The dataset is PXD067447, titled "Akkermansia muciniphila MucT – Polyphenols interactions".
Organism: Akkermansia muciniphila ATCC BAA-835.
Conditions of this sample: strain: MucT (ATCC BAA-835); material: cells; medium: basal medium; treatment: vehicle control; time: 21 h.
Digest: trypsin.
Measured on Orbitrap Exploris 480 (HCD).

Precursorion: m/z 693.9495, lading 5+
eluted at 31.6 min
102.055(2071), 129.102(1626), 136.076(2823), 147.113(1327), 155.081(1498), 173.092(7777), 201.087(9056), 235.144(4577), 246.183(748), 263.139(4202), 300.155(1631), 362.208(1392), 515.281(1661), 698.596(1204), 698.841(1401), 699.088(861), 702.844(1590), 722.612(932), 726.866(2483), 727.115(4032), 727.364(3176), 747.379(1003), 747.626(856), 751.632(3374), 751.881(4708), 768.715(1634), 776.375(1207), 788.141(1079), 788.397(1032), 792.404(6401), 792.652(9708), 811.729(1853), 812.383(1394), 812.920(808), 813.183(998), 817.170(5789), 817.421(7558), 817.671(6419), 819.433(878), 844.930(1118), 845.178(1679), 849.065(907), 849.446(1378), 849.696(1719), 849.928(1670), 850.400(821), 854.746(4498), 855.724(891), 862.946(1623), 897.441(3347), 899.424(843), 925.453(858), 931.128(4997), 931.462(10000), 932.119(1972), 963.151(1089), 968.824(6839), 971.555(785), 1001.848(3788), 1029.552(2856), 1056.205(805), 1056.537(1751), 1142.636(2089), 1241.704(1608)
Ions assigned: y22+++ isotope 931.462; b2+ 201.087; a2+ 173.092; y23+++ 968.824; y22+++ 931.128; y20+++ 854.746; y24+++ 1001.848; y21+++ 897.441; imm Y 136.076; imm E 102.055; y19+++ 811.729; y25+++ isotope 1056.537; y12++ 849.928; y18+++ 768.715; b3+ 300.155; y10++ 702.844; internal-VYV 362.208; y11++ 776.375; y25+++ 1056.205
Potential peptides:
  AEVYVLTKEEGGRHTPFFNNYRPQFYFR, 90%
Formula: C162H229N43O43; Precursor error: +1.6 ppm; Bond coverage: 12 of 27; Protein match: Elongation factor Tu (tuf, B2UQY9); Position in protein: 307-334; Species: Akkermansia muciniphila; Residues whose order the peaks leave open: A1-E2, G11-P16, N19-R28
Likely interfering peptide: LFRPFPAAELVK [z=2] - y1+ 147.113; y2+ 246.183; y9+ 971.555; b9+ 1029.552; b10+ 1142.636; b11+ 1241.704